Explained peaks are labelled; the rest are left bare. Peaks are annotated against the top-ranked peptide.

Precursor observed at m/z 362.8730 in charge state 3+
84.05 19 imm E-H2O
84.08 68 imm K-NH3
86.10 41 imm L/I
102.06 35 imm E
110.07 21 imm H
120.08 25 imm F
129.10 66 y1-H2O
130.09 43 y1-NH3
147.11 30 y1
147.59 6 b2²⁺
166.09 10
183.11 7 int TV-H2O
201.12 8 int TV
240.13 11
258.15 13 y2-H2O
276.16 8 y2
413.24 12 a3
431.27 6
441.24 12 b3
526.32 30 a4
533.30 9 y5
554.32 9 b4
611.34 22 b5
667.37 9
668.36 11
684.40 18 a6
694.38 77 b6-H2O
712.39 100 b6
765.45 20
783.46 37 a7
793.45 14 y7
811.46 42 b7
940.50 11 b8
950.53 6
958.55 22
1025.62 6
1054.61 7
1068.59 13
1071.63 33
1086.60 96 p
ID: HRFLGTVEK
Est. probability: 99%
Molecular formula: C49H79N15O13
Theoretical neutral mass: 1085.5982 Da
Mass error: -0.9 ppm
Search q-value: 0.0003
Source protein: Cold shock domain-containing protein E1 (CSDE1, O75534)
Location: 426-434
Protein's organism: Homo sapiens
Residues whose order the peaks leave open: H1-R2

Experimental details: Derived from Homo sapiens. Experimental condition: material: lung tumor tissue; clinical group: non-small cell lung carcinoma; extract: MHC class I immunoprecipitation (W6/32), eluted peptides. Peptides analyzed as is, no protease digest. The instrument was orbitrap.